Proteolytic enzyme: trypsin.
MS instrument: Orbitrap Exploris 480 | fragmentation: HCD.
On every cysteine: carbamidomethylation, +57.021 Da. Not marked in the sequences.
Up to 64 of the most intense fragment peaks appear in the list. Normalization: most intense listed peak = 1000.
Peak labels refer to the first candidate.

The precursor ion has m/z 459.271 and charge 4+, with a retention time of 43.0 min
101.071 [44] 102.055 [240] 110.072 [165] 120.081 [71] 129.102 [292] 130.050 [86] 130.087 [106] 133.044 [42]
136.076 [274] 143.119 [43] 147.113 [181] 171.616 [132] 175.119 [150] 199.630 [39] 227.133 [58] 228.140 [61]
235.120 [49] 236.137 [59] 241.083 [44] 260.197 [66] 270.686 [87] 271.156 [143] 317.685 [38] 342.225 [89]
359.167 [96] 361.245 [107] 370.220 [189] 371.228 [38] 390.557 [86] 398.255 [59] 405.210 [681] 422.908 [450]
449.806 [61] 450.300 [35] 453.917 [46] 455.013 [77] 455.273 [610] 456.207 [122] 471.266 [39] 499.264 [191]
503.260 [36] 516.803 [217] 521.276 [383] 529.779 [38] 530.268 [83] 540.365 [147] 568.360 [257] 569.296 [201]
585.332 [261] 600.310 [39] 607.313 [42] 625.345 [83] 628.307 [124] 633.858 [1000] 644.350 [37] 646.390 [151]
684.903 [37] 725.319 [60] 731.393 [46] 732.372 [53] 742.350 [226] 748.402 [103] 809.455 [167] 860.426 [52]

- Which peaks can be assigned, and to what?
  175.119  y1 +R
516.803  y8^2+
585.332  y9^2+ +H
390.557  y9^3+
633.858  y10^2+ +P
422.908  y10^3+
398.255  b3 +RIQ
199.630  b3^2+
455.273  b4 +G
228.140  b4^2+
568.360  b5 +I
684.903  b12^2+
625.345  y10-NH3^2+
540.365  a5
455.013  precursor-NH3^4+
235.120  int(PH)
101.071  imm. Q
102.055  imm. E
110.072  imm. H
136.076  imm. Y

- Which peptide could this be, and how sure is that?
  RIQGIPHLRPAEYKR
Est. probability: 0.99
Looks chimeric with: SRDPIYSNKLGK, 3+, precursor 459.92. Ions: y1 147.113, b3 359.167, y6 646.390, b6 732.372, y7 809.455